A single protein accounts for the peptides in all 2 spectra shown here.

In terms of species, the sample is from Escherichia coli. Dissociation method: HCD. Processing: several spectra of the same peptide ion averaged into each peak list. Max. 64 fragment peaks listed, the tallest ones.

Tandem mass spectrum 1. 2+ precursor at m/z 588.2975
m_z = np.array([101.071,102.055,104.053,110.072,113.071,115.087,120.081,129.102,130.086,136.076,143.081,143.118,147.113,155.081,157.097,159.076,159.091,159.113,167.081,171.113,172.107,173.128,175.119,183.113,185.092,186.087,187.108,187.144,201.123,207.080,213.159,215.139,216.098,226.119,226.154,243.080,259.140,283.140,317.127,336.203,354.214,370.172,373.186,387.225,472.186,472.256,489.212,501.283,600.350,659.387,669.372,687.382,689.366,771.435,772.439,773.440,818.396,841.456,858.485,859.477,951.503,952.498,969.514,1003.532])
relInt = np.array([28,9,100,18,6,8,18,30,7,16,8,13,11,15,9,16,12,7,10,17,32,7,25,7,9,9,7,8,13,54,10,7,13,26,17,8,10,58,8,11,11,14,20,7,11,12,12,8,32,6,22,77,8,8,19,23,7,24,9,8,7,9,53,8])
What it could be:
1. KPQFVSPGQMG (0.99)
Identified fragments:
- 207.08: y(2) +MG
- 489.21: y(5) +PGQ
- 226.15: b(2) +KP
- 354.21: b(3) +Q
- 501.28: b(4) +F
- 600.35: b(5) +V
- 687.38: b(6) +S
- 841.46: b(8) +PG
- 969.51: b(9) +Q
- 317.13: y(3)-H2O
- 472.19: y(5)-NH3
- 336.20: b(3)-H2O
- 669.37: b(6)-H2O
- 951.50: b(9)-H2O
- 659.39: a(6)
- 155.08: int PG
- 157.10: int SP-CO
- 159.11: int VS-CO
- 167.08: int SP-H2O
- 185.09: int SP
- 186.09: int GQ
- 187.11: int VS
- 226.12: int PQ
- 283.14: int PGQ
- 370.17: int SPGQ
- 373.19: int PQF
- 472.26: int PQFV
- 101.07: immonium Q
- 104.05: immonium M
- 120.08: immonium F

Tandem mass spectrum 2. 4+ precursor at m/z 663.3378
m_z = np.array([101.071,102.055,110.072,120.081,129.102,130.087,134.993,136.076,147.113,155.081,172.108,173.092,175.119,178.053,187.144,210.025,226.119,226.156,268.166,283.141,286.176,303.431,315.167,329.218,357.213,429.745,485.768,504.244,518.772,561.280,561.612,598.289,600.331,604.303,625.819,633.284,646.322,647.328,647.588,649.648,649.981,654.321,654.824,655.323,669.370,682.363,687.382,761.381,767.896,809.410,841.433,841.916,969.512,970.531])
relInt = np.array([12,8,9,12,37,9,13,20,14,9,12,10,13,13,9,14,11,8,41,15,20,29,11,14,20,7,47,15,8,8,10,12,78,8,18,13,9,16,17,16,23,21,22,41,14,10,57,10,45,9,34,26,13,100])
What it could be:
1. KPQFVSPGQM(ox)GNIVDKFKEGGNEK (0.99)
Identified fragments:
- 147.11: y(1) +K
- 504.24: y(5)
- 633.28: y(6) +E
- 761.38: y(7) +K
- 518.77: y(9)++ +KF
- 625.82: y(11)++ +VD
- 682.36: y(12)++ +I
- 767.90: y(14)++ +GN
- 561.28: y(15)+++ +M(ox)
- 655.32: y(18)+++ +PGQ
- 226.16: b(2) +KP
- 687.38: b(6)
- 969.51: b(9) +PGQ
- 129.10: y(1)-H2O
- 130.09: y(1)-NH3
- 669.37: b(6)-H2O
- 283.14: int PGQ
- 315.17: int KEG
- 101.07: immonium Q
- 102.06: immonium E
- 120.08: immonium F
- 561.61: y(15)+++ iso1

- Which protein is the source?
  2-dehydro-3-deoxyphosphooctonate aldolase (kdsA, P0A715).

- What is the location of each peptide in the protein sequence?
  KPQFVSPGQMG (139-149), KPQFVSPGQMGNIVDKFKEGGNEK (139-162).

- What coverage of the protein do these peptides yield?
  Coverage = 24/284 residues = 8%.